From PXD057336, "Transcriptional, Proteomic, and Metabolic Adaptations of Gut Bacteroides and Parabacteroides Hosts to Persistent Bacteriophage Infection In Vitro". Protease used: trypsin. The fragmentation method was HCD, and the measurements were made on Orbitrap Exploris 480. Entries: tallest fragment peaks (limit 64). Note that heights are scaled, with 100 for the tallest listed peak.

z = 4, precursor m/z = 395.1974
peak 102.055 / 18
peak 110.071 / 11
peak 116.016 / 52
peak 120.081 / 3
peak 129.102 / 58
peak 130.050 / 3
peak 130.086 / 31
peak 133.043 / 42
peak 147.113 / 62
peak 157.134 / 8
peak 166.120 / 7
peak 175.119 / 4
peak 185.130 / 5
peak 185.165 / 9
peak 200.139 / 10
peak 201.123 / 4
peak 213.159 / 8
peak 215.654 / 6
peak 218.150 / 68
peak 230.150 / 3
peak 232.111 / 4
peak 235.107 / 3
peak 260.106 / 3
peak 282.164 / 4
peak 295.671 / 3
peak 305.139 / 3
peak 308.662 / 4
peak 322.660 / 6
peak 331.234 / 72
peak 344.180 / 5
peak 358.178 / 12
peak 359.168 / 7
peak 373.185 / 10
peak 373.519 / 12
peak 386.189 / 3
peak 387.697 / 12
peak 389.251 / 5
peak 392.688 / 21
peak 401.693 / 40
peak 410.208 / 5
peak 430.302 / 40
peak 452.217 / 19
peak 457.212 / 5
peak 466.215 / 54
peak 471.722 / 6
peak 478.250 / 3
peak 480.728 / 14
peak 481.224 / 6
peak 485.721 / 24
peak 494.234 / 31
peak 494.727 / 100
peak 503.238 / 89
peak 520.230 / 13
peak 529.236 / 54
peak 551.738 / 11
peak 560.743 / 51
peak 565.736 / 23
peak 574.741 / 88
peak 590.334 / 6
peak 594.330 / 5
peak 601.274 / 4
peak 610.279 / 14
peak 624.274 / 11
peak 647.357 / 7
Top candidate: RSDREASEGC[+57.0215]VLAK, moderate; else RSERDASEGC[+57.0215]VLAK, very low
More than one sequence is compatible with the scan.
Neutral mass: 1576.760 Da
Assignments under the best match: [(102.055, "imm. E"), (129.102, "y1-H2O"), (130.086, "y1-NH3"), (133.043, "imm. C(cam)"), (147.113, "y1"), (157.134, "internal-LA-CO"), (166.120, "y3²⁺"), (185.130, "internal-LA"), (185.165, "internal-VL-CO"), (200.139, "y2-H2O"), (201.123, "y2-NH3"), (213.159, "internal-VL"), (215.654, "y4²⁺"), (218.150, "y2"), (232.111, "internal-C[+57.0215]V-CO"), (260.106, "internal-C[+57.0215]V"), (295.671, "y5²⁺"), (322.660, "b5²⁺"), (331.234, "y3"), (358.178, "b6²⁺"), (359.168, "b3"), (392.688, "b7-H2O²⁺"), (401.693, "b7²⁺"), (430.302, "y4"), (457.212, "b8-H2O²⁺"), (466.215, "b8²⁺"), (485.721, "b9-H2O²⁺"), (494.727, "b9²⁺"), (565.736, "b10-H2O²⁺"), (574.741, "b10²⁺"), (590.334, "y5"), (624.274, "b11²⁺"), (647.357, "y6")]